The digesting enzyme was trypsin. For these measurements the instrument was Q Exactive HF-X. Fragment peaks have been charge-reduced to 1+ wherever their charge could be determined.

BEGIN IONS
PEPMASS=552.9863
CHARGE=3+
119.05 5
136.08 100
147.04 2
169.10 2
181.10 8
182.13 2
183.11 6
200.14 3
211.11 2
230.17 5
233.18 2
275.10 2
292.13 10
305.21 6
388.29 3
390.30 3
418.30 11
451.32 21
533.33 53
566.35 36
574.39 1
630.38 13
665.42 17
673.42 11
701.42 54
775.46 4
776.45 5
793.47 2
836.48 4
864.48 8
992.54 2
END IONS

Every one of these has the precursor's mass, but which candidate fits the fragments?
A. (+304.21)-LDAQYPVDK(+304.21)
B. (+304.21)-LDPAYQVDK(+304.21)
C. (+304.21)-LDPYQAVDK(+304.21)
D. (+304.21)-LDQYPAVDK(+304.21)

Answer: B

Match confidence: 0.99
Fragment assignments: Y immonium at 136.08, internal PA at 169.10, internal YQ at 292.13, tag ion at 305.21, a1+ at 390.30, b1+ at 418.30, y1+ at 451.32, b2+ at 533.33, y2+ at 566.35, b3+ at 630.38, y3+ at 665.42, a4+ at 673.42, b4+ at 701.42, y4-H2O+ at 775.46, y4-NH3+ at 776.45, y4+ at 793.47, a5+ at 836.48, b5+ at 864.48, b6+ at 992.54